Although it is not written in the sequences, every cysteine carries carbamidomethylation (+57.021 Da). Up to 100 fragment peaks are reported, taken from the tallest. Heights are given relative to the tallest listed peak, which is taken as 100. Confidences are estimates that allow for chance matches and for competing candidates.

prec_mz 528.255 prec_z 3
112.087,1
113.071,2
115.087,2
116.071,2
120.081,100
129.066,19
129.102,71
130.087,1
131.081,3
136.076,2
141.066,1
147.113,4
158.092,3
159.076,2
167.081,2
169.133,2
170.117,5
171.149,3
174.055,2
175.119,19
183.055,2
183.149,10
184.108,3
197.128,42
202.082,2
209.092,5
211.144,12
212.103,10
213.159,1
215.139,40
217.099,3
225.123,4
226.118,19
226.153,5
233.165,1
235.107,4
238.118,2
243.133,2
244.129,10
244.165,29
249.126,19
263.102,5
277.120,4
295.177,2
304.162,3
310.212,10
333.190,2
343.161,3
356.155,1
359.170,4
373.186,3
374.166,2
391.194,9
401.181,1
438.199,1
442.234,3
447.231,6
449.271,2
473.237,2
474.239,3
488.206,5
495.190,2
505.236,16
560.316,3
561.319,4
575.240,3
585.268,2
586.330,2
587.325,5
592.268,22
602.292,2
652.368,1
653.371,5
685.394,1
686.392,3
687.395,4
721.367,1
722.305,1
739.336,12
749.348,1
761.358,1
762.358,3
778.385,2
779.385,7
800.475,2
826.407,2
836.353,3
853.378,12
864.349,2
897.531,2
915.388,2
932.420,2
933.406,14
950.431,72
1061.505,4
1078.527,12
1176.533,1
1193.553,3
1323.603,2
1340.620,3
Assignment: EIFDKPNFSNSER
Reliability: 99%
Calculated mass: 1581.7423 Da | Share of listed intensity explained: 51% | Bond coverage: 10 of 12 | Precursor neutral mass: 1581.743 Da
Assigned peaks: imm. R-NH3 at 112.09 | imm. F at 120.08 | y1-NH3 at 158.09 | y1 at 175.12 | internal-PN-CO at 184.11 | internal-SN at 202.08 | internal-PN at 212.10 | a2 at 215.14 | internal-FS-H2O at 217.10 | b2-H2O at 225.12 | internal-KP at 226.15 | internal-FS at 235.11 | b2 at 243.13 | internal-DK at 244.13 | internal-FD at 263.10 | y2 at 304.16 | internal-PNF at 359.17 | y3-H2O at 373.19 | y3-NH3 at 374.17 | y3 at 391.19 | y4-NH3 at 488.21 | y5-NH3 at 575.24 | y5 at 592.27 | y6-NH3 at 722.31 | y6 at 739.34 | b7-H2O at 826.41 | y7-NH3 at 836.35 | y7 at 853.38 | y8-H2O at 932.42 | y8-NH3 at 933.41 | y8 at 950.43 | b9 at 1078.53 | y10-NH3 at 1176.53 | y10 at 1193.55 | y11-NH3 at 1323.60 | y11 at 1340.62

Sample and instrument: Species in the dataset: Spodoptera frugiperda and Trichoplusia ni. Experimental condition: strain: Sf21; material: cells; extract: tryptic peptides, high pH reversed-phase prefractionated; method: MaxQuant Andromeda peak list, HCD FTMS. The digestion used trypsin. Multiply charged fragments may be listed at their singly charged m/z, since the data were charge-deconvoluted.